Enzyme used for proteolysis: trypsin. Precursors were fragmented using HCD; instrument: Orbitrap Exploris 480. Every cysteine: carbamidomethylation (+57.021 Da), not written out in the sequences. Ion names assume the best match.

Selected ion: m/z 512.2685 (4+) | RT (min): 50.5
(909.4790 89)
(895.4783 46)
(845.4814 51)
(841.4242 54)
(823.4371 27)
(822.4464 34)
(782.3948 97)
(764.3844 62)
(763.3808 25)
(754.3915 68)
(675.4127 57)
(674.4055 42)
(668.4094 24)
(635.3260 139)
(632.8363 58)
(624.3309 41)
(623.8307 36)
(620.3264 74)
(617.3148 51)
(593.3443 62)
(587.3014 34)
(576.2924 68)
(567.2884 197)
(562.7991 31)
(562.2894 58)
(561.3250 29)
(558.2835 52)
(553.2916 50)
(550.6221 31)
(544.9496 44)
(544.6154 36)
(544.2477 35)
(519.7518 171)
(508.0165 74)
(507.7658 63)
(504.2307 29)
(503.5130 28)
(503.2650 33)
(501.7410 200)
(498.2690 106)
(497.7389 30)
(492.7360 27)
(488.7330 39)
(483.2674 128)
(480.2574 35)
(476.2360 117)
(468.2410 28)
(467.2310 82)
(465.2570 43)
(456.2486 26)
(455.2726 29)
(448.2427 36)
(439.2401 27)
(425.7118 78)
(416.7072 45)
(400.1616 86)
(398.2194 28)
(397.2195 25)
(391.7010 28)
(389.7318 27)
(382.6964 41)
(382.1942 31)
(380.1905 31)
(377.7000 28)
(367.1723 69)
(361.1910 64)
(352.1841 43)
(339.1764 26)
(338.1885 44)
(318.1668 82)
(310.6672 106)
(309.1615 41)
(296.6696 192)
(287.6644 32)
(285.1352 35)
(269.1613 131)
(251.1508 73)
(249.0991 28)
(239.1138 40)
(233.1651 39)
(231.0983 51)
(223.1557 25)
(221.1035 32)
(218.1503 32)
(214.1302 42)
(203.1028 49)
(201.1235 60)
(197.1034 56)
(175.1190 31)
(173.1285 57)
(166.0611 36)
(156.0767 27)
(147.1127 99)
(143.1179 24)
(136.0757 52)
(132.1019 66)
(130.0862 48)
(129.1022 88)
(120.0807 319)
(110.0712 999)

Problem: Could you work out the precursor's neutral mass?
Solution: 2045.045 Da, calculated as (m/z − 1.00728) × 4.

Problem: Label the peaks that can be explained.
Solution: 132.1019: y1 +L; 269.1613: y2 +H; 397.2195: y3 +Q; 498.2690: y4 +T; 635.3260: y5 +H; 318.1668: y5^2; 782.3948: y6 +F; 391.7010: y6^2; 895.4783: y7 +L; 448.2427: y7^2; 214.1302: b2 +GR; 483.2674: b5 +PAT; 620.3264: b6 +H; 310.6672: b6^2; 361.1910: b7^2 +T; 425.7118: b8^2 +E; 476.2360: b9^2 +T; 519.7518: b10^2 +S; 576.2924: b11^2 +I; 632.8363: b12^2 +L; 550.6221: b15^3 +FHT; 251.1508: y2-18; 380.1905: y3-17; 480.2574: y4-18; 617.3148: y5-18; 309.1615: y5-18^2; 764.3844: y6-18; 382.6964: y6-18^2; 439.2401: y7-18^2; 197.1034: b2-17; 465.2570: b5-18; 352.1841: b7-18^2; 416.7072: b8-18^2; 467.2310: b9-18^2; 567.2884: b11-18^2; 623.8307: b12-18^2; 455.2726: a5; 507.7658: prec-18^4; 508.0165: prec-17^4; 173.1285: internal-SI-28; 201.1235: internal-SI; 203.1028: internal-TE-28; 221.1035: internal-TH-18; 231.0983: internal-TE; 239.1138: internal-TH; 285.1352: internal-FH; 367.1723: internal-HTQ; 398.2194: internal-LFH; 504.2307: internal-HTQH; 110.0712: immonium H; 120.0807: immonium F; 624.3309: b12-18^2 isotope

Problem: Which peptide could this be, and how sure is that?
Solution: GRPATHTETSILFHTQHL
Match probability: 0.99
Could also be: none